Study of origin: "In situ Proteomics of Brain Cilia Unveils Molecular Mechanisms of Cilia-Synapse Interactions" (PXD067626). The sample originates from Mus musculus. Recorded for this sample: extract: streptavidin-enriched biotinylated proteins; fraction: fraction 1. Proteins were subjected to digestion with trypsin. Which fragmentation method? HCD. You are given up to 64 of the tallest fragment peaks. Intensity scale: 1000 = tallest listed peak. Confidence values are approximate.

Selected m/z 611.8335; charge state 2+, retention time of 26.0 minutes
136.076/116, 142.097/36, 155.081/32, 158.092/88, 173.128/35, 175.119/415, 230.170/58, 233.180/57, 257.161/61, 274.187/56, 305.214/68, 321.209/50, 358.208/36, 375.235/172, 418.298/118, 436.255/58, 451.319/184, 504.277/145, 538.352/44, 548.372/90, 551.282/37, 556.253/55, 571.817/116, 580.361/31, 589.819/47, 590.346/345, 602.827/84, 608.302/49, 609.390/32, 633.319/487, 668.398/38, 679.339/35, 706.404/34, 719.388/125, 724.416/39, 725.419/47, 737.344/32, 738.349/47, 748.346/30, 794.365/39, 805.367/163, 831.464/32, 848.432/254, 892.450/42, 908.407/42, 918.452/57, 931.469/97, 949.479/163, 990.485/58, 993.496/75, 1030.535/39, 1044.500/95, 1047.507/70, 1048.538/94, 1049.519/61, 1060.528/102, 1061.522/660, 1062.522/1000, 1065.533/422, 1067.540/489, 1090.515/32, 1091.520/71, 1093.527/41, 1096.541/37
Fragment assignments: 175.119 (y(1)); 274.187 (y(2)); 375.235 (y(3)); 504.277 (y(4)); 633.319 (y(5)); 748.346 (y(6)); 805.367 (y(7)); 418.298 (b(1)); 590.346 (b(3)); 719.388 (b(4)); 848.432 (b(5)); 949.479 (b(6)); 1048.538 (b(7)); 158.092 (y(1)-NH3); 257.161 (y(2)-NH3); 358.208 (y(3)-NH3); 931.469 (b(6)-H2O); 1030.535 (b(7)-H2O); 602.827 (parent-H2O^2+); 305.214 (intact tag)
Possible peptides:
  [TMTpro]-LGDEETVR (confidence 99%)
Formula: C45[13C]7H88N12[15N]2O19; Theoretical neutral mass: 1221.6526 Da; Precursor error: -0.1 ppm; Intensity explained: 39%; Order not shown by the fragments: none